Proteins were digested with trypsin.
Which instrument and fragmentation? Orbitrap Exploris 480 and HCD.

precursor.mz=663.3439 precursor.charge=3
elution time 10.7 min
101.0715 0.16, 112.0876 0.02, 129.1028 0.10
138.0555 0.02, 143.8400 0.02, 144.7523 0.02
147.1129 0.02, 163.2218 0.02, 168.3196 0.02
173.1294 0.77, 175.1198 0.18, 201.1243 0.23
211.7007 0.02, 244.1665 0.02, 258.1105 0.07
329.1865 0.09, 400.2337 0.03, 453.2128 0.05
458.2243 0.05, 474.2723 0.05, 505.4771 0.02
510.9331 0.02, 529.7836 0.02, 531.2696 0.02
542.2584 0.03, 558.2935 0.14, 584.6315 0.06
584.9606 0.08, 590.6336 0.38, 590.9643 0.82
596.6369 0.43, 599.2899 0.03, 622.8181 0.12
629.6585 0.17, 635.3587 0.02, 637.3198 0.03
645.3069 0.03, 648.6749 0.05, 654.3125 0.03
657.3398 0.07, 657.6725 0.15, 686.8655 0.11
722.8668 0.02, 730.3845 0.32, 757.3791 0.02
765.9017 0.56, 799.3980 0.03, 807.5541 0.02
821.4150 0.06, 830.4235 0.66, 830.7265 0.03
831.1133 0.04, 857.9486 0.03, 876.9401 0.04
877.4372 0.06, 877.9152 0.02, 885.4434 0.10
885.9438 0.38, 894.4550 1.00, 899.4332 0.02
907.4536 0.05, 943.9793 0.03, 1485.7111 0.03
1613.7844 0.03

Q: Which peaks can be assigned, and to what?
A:
mz,ion
175.1198,y(1)
474.2723,y(4)
529.7836,y(9)^2+
558.2935,y(10)^2+
622.8181,y(11)^2+
686.8655,y(12)^2+
730.3845,y(13)^2+
765.9017,y(14)^2+
830.4235,y(15)^2+
894.4550,y(16)^2+
596.6369,y(16)^3+
943.9793,y(17)^2+
629.6585,y(17)^3+
201.1243,b(2)
329.1865,b(3)
458.2243,b(4)
907.4536,b(17)^2+
757.3791,y(14)-17^2+
821.4150,y(15)-18^2+
885.4434,y(16)-18^2+
885.9438,y(16)-17^2+
173.1294,a(2)
657.3398,p-18^3+
657.6725,p-17^3+
258.1105,QE internal
101.0715,immonium Q
112.0876,immonium R-17

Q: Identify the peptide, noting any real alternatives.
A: TVQEASKEGAVREEALDR (prob. 0.99)